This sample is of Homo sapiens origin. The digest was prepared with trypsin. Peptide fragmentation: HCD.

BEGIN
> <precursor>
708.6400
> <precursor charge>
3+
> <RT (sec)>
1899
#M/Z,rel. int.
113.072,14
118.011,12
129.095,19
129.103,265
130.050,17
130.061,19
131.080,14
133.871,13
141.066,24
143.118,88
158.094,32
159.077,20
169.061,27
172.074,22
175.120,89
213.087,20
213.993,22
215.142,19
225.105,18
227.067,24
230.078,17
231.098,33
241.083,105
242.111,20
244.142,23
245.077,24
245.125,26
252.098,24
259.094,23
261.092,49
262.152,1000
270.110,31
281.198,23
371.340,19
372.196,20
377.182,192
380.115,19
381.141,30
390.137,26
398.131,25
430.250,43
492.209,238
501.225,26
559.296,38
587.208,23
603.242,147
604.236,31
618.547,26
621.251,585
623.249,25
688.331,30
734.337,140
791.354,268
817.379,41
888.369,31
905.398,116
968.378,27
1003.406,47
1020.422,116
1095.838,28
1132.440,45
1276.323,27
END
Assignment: GLKMEEEGTEDNGLEDDSR (high, 99%)
Elemental formula: C83H134N24O39S; Calculated mass: 2122.8961 Da; Precursor error: +1.0 ppm; Share of listed intensity explained: 81%; Stretches of unproven order: G1-M4, G8-E10
Fragment annotation: 262.15 [y2] | 621.25 [y5] | 791.35 [y7] | 492.21 [y4] | 377.18 [y3] | 603.24 [y5-H2O] | 734.34 [y6] | 1020.42 [y9] | 905.40 [y8] | 241.08 [EE-H2O internal] | 175.12 [y1] | 143.12 [a2] | 261.09 [ME internal] | 1003.41 [y9-NH3] | 1132.44 [y10-NH3] | 430.25 [b4] | 817.38 [b7] | 559.30 [b5] | 231.10 [TE internal] | 158.09 [y1-NH3] | 888.37 [y8-NH3] | 688.33 [b6] | 390.14 [MEE internal] | 245.13 [y2-NH3] | 227.07 [ED-H2O internal] | 141.07 [GT-H2O internal] | 245.08 [ED internal] | 259.09 [EE internal] | 244.14 [y2-H2O] | 281.20 [b3-H2O] | 172.07 [NG internal] | 213.09 [TE-H2O internal] | 159.08 [GT internal] | 230.08 [DN internal]